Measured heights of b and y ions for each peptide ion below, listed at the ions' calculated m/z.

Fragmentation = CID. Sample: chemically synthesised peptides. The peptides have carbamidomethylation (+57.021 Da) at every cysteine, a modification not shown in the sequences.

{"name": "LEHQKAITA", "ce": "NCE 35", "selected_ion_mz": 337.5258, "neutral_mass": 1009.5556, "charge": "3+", "moz": [191.10, 243.13, 252.16, 254.63, 304.19, 316.19, 318.68, 354.20, 375.22, 380.19, 384.72, 410.74, 449.24, 461.26, 503.32, 508.25, 631.38, 636.35, 707.38], "rel": [47, 14, 1, 5, 1, 102, 22, 13, 5, 34, 25, 87, 141, 999, 4, 12, 3, 3, 3], "label": ["y_2", "b_2", "y_5 2+", "b_4 2+", "y_3", "y_6 2+", "b_5 2+", "b_6 2+", "y_4", "b_3", "y_7 2+", "b_7 2+", "y_8 2+", "b_8 2+", "y_5", "b_4", "y_6", "b_5", "b_6"]}

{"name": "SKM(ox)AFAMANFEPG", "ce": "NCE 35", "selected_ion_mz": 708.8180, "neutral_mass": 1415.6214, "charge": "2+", "moz": [216.13, 302.13, 363.17, 392.18, 434.21, 449.20, 484.72, 558.25, 563.25, 581.28, 622.78, 634.28, 652.31, 665.30, 671.30, 765.32, 783.35, 836.36, 854.39, 968.43, 983.43, 1054.47, 1115.50, 1201.50, 1244.54], "rel": [2, 25, 9, 12, 36, 23, 10, 34, 65, 110, 264, 220, 178, 67, 150, 88, 219, 97, 125, 56, 36, 14, 106, 16, 999], "label": ["b_2", "y_3", "b_3", "b_7 2+", "b_4", "y_4", "b_9 2+", "b_10 2+", "y_5", "b_5", "b_11 2+", "y_6", "b_6", "y_12 2+", "b_12 2+", "y_7", "b_7", "y_8", "b_8", "b_9", "y_9", "y_10", "b_10", "y_11", "b_11"]}

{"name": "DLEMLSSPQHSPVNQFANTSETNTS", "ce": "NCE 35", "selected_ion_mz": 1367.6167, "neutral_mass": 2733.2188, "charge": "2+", "moz": [422.19, 489.20, 551.23, 602.29, 638.26, 689.32, 711.34, 739.31, 768.36, 776.35, 832.39, 853.35, 867.39, 873.40, 924.39, 931.42, 941.44, 979.95, 998.47, 1001.46, 1023.46, 1048.99, 1066.98, 1071.46, 1092.50, 1138.52, 1157.03, 1189.04, 1199.52, 1225.55, 1253.56, 1310.10, 1313.56, 1322.60], "rel": [56, 90, 90, 250, 207, 193, 18, 310, 32, 88, 43, 414, 24, 53, 324, 47, 97, 58, 124, 75, 100, 116, 163, 453, 54, 257, 61, 40, 999, 672, 266, 32, 697, 113], "label": ["y_4", "b_4", "y_5", "b_5", "y_6", "b_6", "b_13 2+", "y_7", "b_14 2+", "b_7", "b_15 2+", "y_8", "y_16 2+", "b_8", "y_9", "y_17 2+", "b_17 2+", "y_18 2+", "b_18 2+", "b_9", "y_19 2+", "b_19 2+", "y_20 2+", "y_10", "b_20 2+", "b_10", "b_21 2+", "y_22 2+", "y_11", "b_11", "y_23 2+", "y_24 2+", "y_12", "b_12"]}

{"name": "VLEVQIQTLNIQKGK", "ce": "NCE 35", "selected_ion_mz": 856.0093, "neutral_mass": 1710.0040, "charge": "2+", "moz": [332.23, 342.20, 400.75, 441.27, 451.28, 460.29, 515.31, 569.33, 571.85, 573.37, 635.88, 682.41, 685.41, 687.41, 749.93, 754.45, 782.96, 800.50, 806.48, 810.47, 901.55, 911.52, 1024.60, 1029.61, 1138.65, 1142.69, 1251.73, 1270.75, 1369.82, 1379.79, 1498.86, 1507.88, 1564.91], "rel": [148, 321, 4, 145, 5, 164, 5, 217, 62, 160, 167, 273, 639, 618, 607, 10, 56, 359, 178, 130, 751, 103, 125, 999, 84, 925, 298, 567, 143, 73, 73, 36, 34], "label": ["y_3", "b_3", "y_7 2+", "b_4", "y_8 2+", "y_4", "y_9 2+", "b_5", "y_10 2+", "y_5", "y_11 2+", "b_6", "y_12 2+", "y_6", "y_13 2+", "b_13 2+", "b_14 2+", "y_7", "y_14 2+", "b_7", "y_8", "b_8", "b_9", "y_9", "b_10", "y_10", "b_11", "y_11", "y_12", "b_12", "y_13", "b_13", "b_14"]}

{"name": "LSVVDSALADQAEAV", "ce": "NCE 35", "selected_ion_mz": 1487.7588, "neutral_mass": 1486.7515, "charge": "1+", "moz": [514.29, 517.26, 672.36, 785.44, 816.41, 856.48, 887.45, 971.50, 974.48, 1089.51, 1099.56, 1170.60, 1188.57, 1287.64, 1299.64, 1370.68, 1374.67], "rel": [69, 32, 247, 194, 230, 345, 166, 386, 42, 115, 560, 999, 48, 82, 483, 380, 49], "label": ["b_5", "y_5", "b_7", "b_8", "y_8", "b_9", "y_9", "b_10", "y_10", "y_11", "b_11", "b_12", "y_12", "y_13", "b_13", "b_14", "y_14"]}

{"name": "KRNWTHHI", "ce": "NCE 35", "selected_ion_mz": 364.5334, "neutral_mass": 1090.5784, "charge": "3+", "moz": [132.10, 143.11, 200.13, 254.14, 269.16, 285.20, 293.17, 343.69, 347.18, 399.25, 406.22, 412.22, 480.75, 482.25, 507.27, 585.33, 807.39, 823.43], "rel": [131, 42, 24, 91, 207, 250, 64, 180, 749, 19, 116, 404, 999, 398, 126, 76, 59, 42], "label": ["y_1", "b_2 2+", "b_3 2+", "y_4 2+", "y_2", "b_2", "b_4 2+", "b_5 2+", "y_5 2+", "b_3", "y_3", "b_6 2+", "b_7 2+", "y_7 2+", "y_4", "b_4", "y_6", "b_6"]}

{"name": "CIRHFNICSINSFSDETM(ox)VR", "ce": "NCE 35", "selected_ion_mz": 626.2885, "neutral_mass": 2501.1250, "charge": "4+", "moz": [175.12, 189.77, 211.12, 215.62, 238.79, 261.64, 274.12, 274.19, 276.80, 284.14, 326.16, 357.68, 383.67, 414.70, 421.22, 427.19, 430.22, 471.24, 472.56, 500.72, 501.57, 522.27, 544.24, 550.59, 551.26, 567.28, 594.77, 601.26, 617.95, 651.31, 651.32, 657.80, 660.96, 691.64, 694.64, 701.32, 708.34, 714.35, 751.85, 766.34, 776.68, 781.33, 781.37, 825.39, 828.39, 837.88, 853.37, 868.90, 894.90, 926.42, 941.48, 968.43, 990.94, 1000.44, 1036.96, 1041.46, 1087.47, 1101.51, 1164.51, 1201.52, 1935.86], "rel": [1, 2, 7, 5, 4, 19, 62, 62, 4, 9, 10, 12, 38, 18, 75, 130, 9, 31, 26, 25, 190, 200, 100, 101, 96, 26, 60, 45, 999, 189, 189, 9, 82, 8, 34, 22, 155, 11, 208, 148, 81, 17, 17, 305, 6, 22, 306, 105, 8, 70, 8, 4, 31, 16, 7, 6, 7, 1, 1, 1, 1], "label": ["y_1", "b_4 3+", "y_3 2+", "b_3 2+", "b_5 3+", "y_4 2+", "b_2", "y_2", "b_6 3+", "b_4 2+", "y_5 2+", "b_5 2+", "y_6 2+", "b_6 2+", "y_3", "y_7 2+", "b_3", "b_7 2+", "b_11 3+", "y_8 2+", "b_12 3+", "y_4", "y_9 2+", "b_13 3+", "b_8 2+", "b_4", "b_9 2+", "y_10 2+", "b_15 3+", "y_5", "b_10 2+", "y_11 2+", "b_16 3+", "y_17 3+", "b_17 3+", "y_12 2+", "b_11 2+", "b_5", "b_12 2+", "y_6", "b_19 3+", "y_13 2+", "y_19 3+", "b_13 2+", "b_6", "y_14 2+", "y_7", "b_14 2+", "y_15 2+", "b_15 2+", "b_7", "y_16 2+", "b_16 2+", "y_8", "y_17 2+", "b_17 2+", "y_9", "b_8", "b_19 2+", "y_10", "y_16"]}

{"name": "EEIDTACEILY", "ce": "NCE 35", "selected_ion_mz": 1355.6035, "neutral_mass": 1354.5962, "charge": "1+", "moz": [487.20, 537.29, 588.25, 659.29, 697.32, 768.36, 819.32, 869.41, 948.36, 984.43, 1061.45, 1097.52, 1174.53, 1226.56], "rel": [5, 4, 8, 42, 45, 21, 86, 13, 282, 12, 999, 19, 911, 4], "label": ["b_4", "y_4", "b_5", "b_6", "y_5", "y_6", "b_7", "y_7", "b_8", "y_8", "b_9", "y_9", "b_10", "y_10"]}

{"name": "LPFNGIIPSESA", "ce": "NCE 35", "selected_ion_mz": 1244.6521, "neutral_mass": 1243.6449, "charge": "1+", "moz": [358.21, 393.16, 472.26, 490.21, 529.28, 603.30, 642.36, 716.38, 755.45, 773.40, 852.50, 887.45, 939.53, 1034.52, 1068.57, 1131.57, 1155.60], "rel": [5, 4, 44, 223, 162, 192, 469, 6, 999, 20, 27, 45, 36, 22, 258, 41, 134], "label": ["b_3", "y_4", "b_4", "y_5", "b_5", "y_6", "b_6", "y_7", "b_7", "y_8", "b_8", "y_9", "b_9", "y_10", "b_10", "y_11", "b_11"]}

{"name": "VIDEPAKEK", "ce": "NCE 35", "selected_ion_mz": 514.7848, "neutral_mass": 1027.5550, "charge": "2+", "moz": [147.11, 213.16, 238.15, 276.16, 328.19, 351.20, 377.21, 404.25, 457.23, 475.29, 554.28, 572.34, 625.32, 701.38, 753.41, 816.41, 882.46], "rel": [18, 8, 2, 4, 70, 56, 2, 3, 15, 4, 1, 8, 8, 999, 7, 1, 67], "label": ["y_1", "b_2", "y_4 2+", "y_2", "b_3", "y_6 2+", "b_7 2+", "y_3", "b_4", "y_4", "b_5", "y_5", "b_6", "y_6", "b_7", "y_7", "b_8"]}

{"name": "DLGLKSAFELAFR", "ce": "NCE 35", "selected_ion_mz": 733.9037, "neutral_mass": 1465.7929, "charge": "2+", "moz": [229.12, 286.14, 322.19, 343.20, 393.22, 399.22, 427.23, 481.25, 506.31, 527.32, 534.80, 573.31, 591.34, 614.35, 619.85, 635.35, 646.85, 676.39, 685.39, 782.42, 832.46, 853.46, 940.49, 961.50, 1068.58, 1074.58, 1145.62, 1181.67, 1238.69, 1292.69], "rel": [67, 232, 25, 1, 39, 79, 2, 3, 138, 18, 211, 7, 57, 69, 252, 87, 2, 848, 47, 207, 18, 275, 999, 36, 334, 22, 22, 14, 25, 14], "label": ["b_2", "b_3", "y_2", "b_7 2+", "y_3", "b_4", "y_7 2+", "b_9 2+", "y_4", "b_5", "y_9 2+", "b_11 2+", "y_10 2+", "b_6", "y_11 2+", "y_5", "b_12 2+", "y_12 2+", "b_7", "y_6", "b_8", "y_7", "y_8", "b_9", "y_9", "b_10", "b_11", "y_10", "y_11", "b_12"]}

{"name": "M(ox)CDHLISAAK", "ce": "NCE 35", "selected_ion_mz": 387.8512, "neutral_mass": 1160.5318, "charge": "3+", "moz": [145.10, 147.11, 188.61, 218.15, 245.16, 280.58, 289.19, 301.70, 308.07, 337.13, 370.23, 376.22, 393.67, 427.74, 437.18, 472.70, 489.30, 507.76, 508.22, 560.16, 602.39, 673.24, 786.33, 944.40], "rel": [8, 63, 58, 42, 42, 50, 38, 86, 50, 180, 478, 999, 15, 262, 79, 682, 324, 325, 145, 142, 58, 42, 5, 2], "label": ["y_3 2+", "y_1", "y_4 2+", "y_2", "y_5 2+", "b_4 2+", "y_3", "y_6 2+", "b_2", "b_5 2+", "y_7 2+", "y_4", "b_6 2+", "y_8 2+", "b_7 2+", "b_8 2+", "y_5", "y_9 2+", "b_9 2+", "b_4", "y_6", "b_5", "b_6", "b_8"]}